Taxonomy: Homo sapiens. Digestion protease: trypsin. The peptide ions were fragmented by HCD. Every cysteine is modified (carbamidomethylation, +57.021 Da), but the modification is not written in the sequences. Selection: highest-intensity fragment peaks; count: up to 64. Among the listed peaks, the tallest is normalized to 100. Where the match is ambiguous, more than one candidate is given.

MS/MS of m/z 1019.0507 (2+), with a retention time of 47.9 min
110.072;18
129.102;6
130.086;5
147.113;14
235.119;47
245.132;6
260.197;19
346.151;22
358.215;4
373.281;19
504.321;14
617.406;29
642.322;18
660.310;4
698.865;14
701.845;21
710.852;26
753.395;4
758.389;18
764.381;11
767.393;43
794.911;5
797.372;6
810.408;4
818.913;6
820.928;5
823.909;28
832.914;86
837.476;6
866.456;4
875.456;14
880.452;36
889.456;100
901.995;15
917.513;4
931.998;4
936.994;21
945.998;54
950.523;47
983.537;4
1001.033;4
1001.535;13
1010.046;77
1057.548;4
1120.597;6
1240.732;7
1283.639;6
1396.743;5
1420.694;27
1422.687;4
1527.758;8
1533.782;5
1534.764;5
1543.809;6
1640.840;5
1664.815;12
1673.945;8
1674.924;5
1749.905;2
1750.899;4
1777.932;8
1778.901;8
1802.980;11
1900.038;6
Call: HPEYNRPLLANDLMLIK (99%)
PTMs: none; Formula: C92H149N25O25S; Calculated mass: 2036.0877 Da; Matched intensity: 83%; Bond coverage: 10 of 16; Protein match: Kallikrein-4 (KLK4, Q9Y5K2); Precursor neutral mass: 2036.087 Da; Stretches of unproven order: Y4-R6, P7-L9, A10-D12
Peak annotations:
ion	m/z
immonium H	110.072
y1-H2O	129.102
y1-NH3	130.086
y1	147.113
b2	235.119
internal-LM	245.132
y2	260.197
b3-H2O	346.151
internal-LML	358.215
y3	373.281
y4	504.321
y5	617.406
internal-PEYNR	660.310
b12-H2O^2	701.845
b12^2	710.852
b13-H2O^2	758.389
b13^2	767.393
b6	797.372
b14-H2O^2	823.909
b14^2	832.914
y14^2	837.476
b15-H2O^2	880.452
b15^2	889.456
y15^2	901.995
y8	917.513
b16-H2O^2	936.994
b16^2	945.998
y16^2	950.523
prec-H2O^2	1010.046
b9	1120.597
y11	1240.732
b12	1420.694
b13	1533.782
b14	1664.815
y14	1673.945
y15	1802.980
y16	1900.038